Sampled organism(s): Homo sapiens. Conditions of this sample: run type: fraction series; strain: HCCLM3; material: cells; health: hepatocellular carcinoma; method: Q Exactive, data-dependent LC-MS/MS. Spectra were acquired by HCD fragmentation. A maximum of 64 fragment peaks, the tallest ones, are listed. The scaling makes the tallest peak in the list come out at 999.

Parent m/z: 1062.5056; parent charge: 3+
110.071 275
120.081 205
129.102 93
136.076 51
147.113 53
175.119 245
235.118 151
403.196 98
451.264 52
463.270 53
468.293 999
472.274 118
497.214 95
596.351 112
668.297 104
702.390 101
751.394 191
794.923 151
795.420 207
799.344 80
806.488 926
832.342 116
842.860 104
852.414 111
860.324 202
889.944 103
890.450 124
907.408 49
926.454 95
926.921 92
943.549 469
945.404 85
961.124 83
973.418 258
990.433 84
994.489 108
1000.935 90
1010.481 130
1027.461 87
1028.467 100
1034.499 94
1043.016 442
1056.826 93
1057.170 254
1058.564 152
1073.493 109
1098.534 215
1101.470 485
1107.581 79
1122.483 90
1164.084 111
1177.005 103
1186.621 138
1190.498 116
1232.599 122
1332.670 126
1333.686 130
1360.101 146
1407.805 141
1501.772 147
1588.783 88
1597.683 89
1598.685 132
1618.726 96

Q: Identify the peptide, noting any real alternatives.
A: {"ASFC[+57.0215]QEHLQPHFDSPAFQDHPLQPPVR": "99%"}

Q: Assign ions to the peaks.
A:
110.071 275 imm. H
120.081 205 imm. F
129.102 93 ?
136.076 51 ?
147.113 53 ?
175.119 245 y1
235.118 151 internal PH
403.196 98 internal SPAF
451.264 52 y4-NH3
463.270 53 ?
468.293 999 y4
472.274 118 y8(2+)
497.214 95 internal PHFD
596.351 112 y5
668.297 104 b11(2+)
702.390 101 ?
751.394 191 y13(2+)
794.923 151 y14(2+)
795.420 207 y14(2+) isotope
799.344 80 b13(2+)
806.488 926 y7
832.342 116 a7
842.860 104 b14(2+)
852.414 111 y15(2+)
860.324 202 b7
889.944 103 ?
890.450 124 ?
907.408 49 ?
926.454 95 ?
926.921 92 b16(2+)
943.549 469 y8
945.404 85 ?
961.124 83 ?
973.418 258 b8
990.433 84 ?
994.489 108 y17(2+)
1000.935 90 ?
1010.481 130 ?
1027.461 87 ?
1028.467 100 ?
1034.499 94 y18-NH3(2+)
1043.016 442 y18(2+)
1056.826 93 p-NH3(3+)
1057.170 254 ?
1058.564 152 y9
1073.493 109 ?
1098.534 215 y19-NH3(2+)
1101.470 485 b9
1107.581 79 ?
1122.483 90 ?
1164.084 111 ?
1177.005 103 ?
1186.621 138 y10
1190.498 116 b20(2+)
1232.599 122 ?
1332.670 126 ?
1333.686 130 y11
1360.101 146 ?
1407.805 141 ?
1501.772 147 y13
1588.783 88 ?
1597.683 89 b13
1598.685 132 b13 isotope
1618.726 96 ?

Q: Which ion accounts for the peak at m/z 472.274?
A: m/z 472.274 = y8(2+); the last 8 residues (HPLQPPVR), charge 2+.

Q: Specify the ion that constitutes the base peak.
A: Peak m/z 468.293 -> y4: the last 4 residues (PPVR), charge 1+.

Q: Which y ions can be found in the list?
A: y1, y4, y5, y7, y8, y9, y10, y11, y13, y14, y15, y17 and y18.